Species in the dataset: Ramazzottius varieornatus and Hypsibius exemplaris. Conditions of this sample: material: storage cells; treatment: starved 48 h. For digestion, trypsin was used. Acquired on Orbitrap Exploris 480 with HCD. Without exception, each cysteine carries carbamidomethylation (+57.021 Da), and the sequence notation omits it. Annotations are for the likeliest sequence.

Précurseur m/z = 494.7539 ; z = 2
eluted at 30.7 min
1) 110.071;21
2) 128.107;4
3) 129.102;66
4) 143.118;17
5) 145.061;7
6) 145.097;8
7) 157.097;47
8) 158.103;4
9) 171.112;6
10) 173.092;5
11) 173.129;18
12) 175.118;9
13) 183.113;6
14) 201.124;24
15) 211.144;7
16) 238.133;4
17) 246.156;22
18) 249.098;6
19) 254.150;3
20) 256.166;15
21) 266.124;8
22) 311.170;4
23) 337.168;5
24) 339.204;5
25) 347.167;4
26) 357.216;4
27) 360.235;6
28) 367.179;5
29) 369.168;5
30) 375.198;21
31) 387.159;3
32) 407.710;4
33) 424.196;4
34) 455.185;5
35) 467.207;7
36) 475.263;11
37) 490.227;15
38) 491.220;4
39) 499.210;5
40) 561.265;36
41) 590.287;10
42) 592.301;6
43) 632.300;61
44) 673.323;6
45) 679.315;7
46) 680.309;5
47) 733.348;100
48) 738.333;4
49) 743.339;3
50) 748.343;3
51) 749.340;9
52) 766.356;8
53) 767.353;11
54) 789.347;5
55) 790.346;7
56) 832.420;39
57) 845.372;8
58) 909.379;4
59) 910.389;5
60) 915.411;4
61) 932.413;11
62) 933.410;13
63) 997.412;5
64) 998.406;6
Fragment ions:
m/z 129.102: a2
m/z 145.097: internal-TA-CO
m/z 157.097: b2
m/z 158.103: b2 iso1
m/z 173.092: internal-TA
m/z 173.129: internal-VT-CO
m/z 175.118: y1
m/z 183.113: internal-VT-H2O
m/z 201.124: internal-VT
m/z 246.156: y2
m/z 256.166: b3
m/z 339.204: b4-H2O
m/z 357.216: b4
m/z 367.179: y7++
m/z 375.198: y3
m/z 407.710: y8-H2O++
m/z 490.227: y4
m/z 561.265: y5
m/z 632.300: y6
m/z 733.348: y7
m/z 832.420: y8
Ranked matches: {"GVVTAADEAR": 0.90}
Mods: none
Molecular formula: C40H69N13O16
Theoretical neutral mass: 987.4985 Da
Precursor mass error: -5.3 ppm
Share of listed intensity explained: 64%
Precursor neutral mass: 987.493 Da
Residues the ladder does not order: G1-V2
Apparently also in the isolation window: VGLQHQDSLSGDM(ox)DDRGK (4+), giving y3 360.235, y4 475.263, y5 590.287, y8 909.379